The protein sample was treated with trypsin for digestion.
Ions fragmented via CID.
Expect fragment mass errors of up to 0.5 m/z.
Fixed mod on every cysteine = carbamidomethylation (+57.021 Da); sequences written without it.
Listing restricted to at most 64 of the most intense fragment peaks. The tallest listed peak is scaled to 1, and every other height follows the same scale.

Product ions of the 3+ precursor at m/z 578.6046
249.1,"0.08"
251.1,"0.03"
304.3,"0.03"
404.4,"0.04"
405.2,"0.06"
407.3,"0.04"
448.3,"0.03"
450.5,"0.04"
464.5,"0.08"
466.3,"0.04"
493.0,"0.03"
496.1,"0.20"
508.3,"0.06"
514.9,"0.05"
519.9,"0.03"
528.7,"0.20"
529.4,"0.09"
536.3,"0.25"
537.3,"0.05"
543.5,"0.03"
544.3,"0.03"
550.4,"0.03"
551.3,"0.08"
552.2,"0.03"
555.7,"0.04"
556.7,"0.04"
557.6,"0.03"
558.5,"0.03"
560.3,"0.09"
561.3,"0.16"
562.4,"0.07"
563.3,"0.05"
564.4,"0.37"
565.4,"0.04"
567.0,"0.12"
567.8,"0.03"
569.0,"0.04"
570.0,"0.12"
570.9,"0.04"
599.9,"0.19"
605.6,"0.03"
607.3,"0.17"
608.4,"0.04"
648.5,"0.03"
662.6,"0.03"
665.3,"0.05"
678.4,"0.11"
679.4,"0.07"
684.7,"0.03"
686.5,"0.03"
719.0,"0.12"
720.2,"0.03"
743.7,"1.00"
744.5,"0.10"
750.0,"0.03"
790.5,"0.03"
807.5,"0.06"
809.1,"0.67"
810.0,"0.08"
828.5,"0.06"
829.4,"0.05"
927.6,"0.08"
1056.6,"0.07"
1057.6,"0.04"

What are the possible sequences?
1. MPDLNAADVEAAMRMV, very high

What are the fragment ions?
249.1 y(2), 405.2 y(3), 536.3 y(4), 607.3 y(5), 678.4 y(6), 807.5 y(7), 828.5 b(8), 927.6 b(9), 1056.6 b(10), 528.7 b(10)++, 564.4 b(11)++, 599.9 b(12)++, 743.7 b(14)++, 809.1 b(15)++, 537.3 y(4) isotope, 608.4 y(5) isotope, 1057.6 b(10) isotope

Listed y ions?
y2, y3, y4, y5, y6 and y7.